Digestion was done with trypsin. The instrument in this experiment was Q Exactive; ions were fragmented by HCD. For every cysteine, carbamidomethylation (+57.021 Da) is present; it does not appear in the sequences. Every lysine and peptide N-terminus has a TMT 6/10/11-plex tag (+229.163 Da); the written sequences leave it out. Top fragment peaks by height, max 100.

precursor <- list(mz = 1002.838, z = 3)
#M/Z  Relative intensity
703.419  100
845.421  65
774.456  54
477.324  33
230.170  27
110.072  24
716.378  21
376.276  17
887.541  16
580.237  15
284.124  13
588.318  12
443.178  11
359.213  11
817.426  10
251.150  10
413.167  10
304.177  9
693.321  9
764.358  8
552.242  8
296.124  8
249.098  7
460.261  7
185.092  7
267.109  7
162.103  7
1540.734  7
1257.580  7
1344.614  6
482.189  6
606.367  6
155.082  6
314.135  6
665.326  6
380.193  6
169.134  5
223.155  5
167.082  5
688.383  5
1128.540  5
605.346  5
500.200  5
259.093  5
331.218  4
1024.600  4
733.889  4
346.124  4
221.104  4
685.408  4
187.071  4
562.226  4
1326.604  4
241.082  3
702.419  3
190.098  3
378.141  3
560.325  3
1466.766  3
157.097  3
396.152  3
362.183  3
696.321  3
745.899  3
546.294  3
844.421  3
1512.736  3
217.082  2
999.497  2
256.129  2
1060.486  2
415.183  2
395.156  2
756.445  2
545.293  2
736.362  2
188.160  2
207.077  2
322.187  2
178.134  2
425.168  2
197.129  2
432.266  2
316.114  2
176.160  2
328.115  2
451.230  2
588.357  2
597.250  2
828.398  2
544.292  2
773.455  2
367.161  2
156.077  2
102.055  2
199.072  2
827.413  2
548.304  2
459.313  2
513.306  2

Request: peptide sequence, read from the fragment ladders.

Precursor m/z 1002.838, charge 3+, neutral mass 3005.492 Da.

Start at 19.018 (water plus a proton) and follow the y series from the C-terminus:
y1 376.276: +357.258 = K(+229.16)
y2 477.324: +101.048 = T
y3 606.367: +129.043 = E
y4 703.419: +97.052 = P
y5 774.456: +71.037 = A
y6 887.541: +113.085 = L/I
y7 1024.600: +137.059 = H
y? 1466.766: +442.166 = an open gap
The last y ion falls 1539.73 short of MH+, which corresponds to an open gap

b ions, from the N-terminus, starting at a proton (1.007):
b1 359.213: +358.206 = E with the terminal +229.16
b2 460.261: +101.048 = T
b3 588.318: +128.057 = Q
b4 716.378: +128.060 = Q
b5 845.421: +129.043 = E
b7 999.497: +154.076 = a gap consistent with G + P
b8 1128.540: +129.043 = E
b9 1257.580: +129.040 = E
b10 1344.614: +87.034 = S
b12 1540.734: +196.120 = a gap consistent with P + V

Combined: ETQQE{154.076}EES{196.120}{442.166}HLAPETK. These steps give only the mass of each gap. L = Leu or Ile.

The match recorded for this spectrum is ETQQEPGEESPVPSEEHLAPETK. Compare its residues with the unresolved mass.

PG weighs 154.074, for the gap of 154.076.
PV weighs 196.121, for the gap of 196.120.
PSEE weighs 442.170, for the gap of 442.166.
Whole peptide: calculated 3005.487 Da, measured 3005.492.

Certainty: almost certain, 99%
Peak identities:
102.06  imm(E)
110.07  imm(H)
155.08  PG internal
157.10  SP-CO internal
167.08  SP-H2O internal
169.13  PV-CO internal
185.09  SP internal
187.07  GE internal
197.13  PV internal
199.07  ES-H2O internal
217.08  ES internal
223.16  HL-CO internal
230.17  tag ion
241.08  EE-H2O internal
249.10  EH-H2O internal
251.15  HL internal
259.09  EE internal
267.11  EH internal
284.12  EPG internal
296.12  ESP-H2O internal
314.14  ESP internal
316.11  GEE internal
322.19  HLA internal
328.12  EES-H2O internal
331.22  a_1
346.12  EES internal
359.21  b_1
362.18  EHL-H2O internal
376.28  y_1
378.14  EEH-H2O internal
380.19  EHL internal
396.15  EEH internal
413.17  EPGE internal
432.27  a_2
443.18  EESP internal
451.23  EHLA internal
459.31  y_2-H2O
460.26  b_2
477.32  y_2
500.20  PGEES internal
560.33  a_3
580.24  PSEEH internal
588.32  b_3
588.36  y_3-H2O
597.25  PGEESP internal
606.37  y_3
685.41  y_4-H2O
688.38  a_4
693.32  PSEEHL internal
703.42  y_4
716.38  b_4
733.89  y_11 2+
756.45  y_5-H2O
774.46  y_5
817.43  a_5
827.41  b_5-H2O
828.40  b_5-NH3
845.42  b_5
887.54  y_6
999.50  b_7
1024.60  y_7
1060.49  b_17 2+
1128.54  b_8
1257.58  b_9
1326.60  b_10-H2O
1344.61  b_10
1466.77  y_11
1512.74  a_12
1540.73  b_12